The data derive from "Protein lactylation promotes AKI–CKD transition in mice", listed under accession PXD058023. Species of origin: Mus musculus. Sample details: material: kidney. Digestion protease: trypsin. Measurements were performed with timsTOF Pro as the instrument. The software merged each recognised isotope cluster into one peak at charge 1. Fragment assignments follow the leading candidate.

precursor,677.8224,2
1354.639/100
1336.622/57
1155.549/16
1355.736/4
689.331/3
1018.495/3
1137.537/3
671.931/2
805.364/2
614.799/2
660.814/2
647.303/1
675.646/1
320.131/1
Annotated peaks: p = 1354.64, y8 = 1155.55, y5 = 689.33, y7 = 1018.50, y8-H2O = 1137.54, b3-NH3 = 320.13
Sequence: QAHK(hib)DYTYSR (prob. 40%)